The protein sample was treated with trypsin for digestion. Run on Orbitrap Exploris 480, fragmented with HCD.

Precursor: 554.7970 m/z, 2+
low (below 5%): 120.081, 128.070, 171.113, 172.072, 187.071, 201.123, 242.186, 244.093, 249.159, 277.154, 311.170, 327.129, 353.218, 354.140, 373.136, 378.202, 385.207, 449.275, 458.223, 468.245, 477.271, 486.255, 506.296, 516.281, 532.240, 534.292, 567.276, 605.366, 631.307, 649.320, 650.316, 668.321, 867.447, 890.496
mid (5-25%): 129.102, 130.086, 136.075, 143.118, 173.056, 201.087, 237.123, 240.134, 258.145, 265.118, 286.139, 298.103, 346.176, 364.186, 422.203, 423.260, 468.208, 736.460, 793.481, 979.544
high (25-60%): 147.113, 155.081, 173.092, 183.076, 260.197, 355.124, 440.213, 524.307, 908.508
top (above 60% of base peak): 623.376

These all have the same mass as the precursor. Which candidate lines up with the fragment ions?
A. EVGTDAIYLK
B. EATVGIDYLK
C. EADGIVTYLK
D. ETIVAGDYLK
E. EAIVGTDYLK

Option C. In terms of matched b and y ions, the counts are 5 for A, 7 for B, 11 for C, 4 for D and 6 for E.

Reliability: 99%
Explained peaks: {"147.11": "y1", "260.20": "y2", "423.26": "y3", "524.31": "y4", "623.38": "y5", "736.46": "y6", "793.48": "y7", "908.51": "y8", "979.54": "y9", "201.09": "b2", "373.14": "b4", "129.10": "y1-H2O", "130.09": "y1-NH3", "242.19": "y2-H2O", "506.30": "y4-H2O", "605.37": "y5-H2O", "890.50": "y8-H2O", "183.08": "b2-H2O", "298.10": "b3-H2O", "355.12": "b4-H2O", "468.21": "b5-H2O", "567.28": "b6-H2O", "668.32": "b7-H2O", "173.09": "a2", "143.12": "internal GI-CO", "171.11": "internal GI", "173.06": "internal DG", "187.07": "internal AD", "201.12": "internal VT", "237.12": "internal TY-CO", "244.09": "internal ADG", "249.16": "internal YL-CO", "265.12": "internal TY", "277.15": "internal YL", "286.14": "internal DGI", "346.18": "internal VTY-H2O", "364.19": "internal VTY", "378.20": "internal TYL", "385.21": "internal DGIV", "477.27": "internal IVTY", "136.08": "imm. Y"}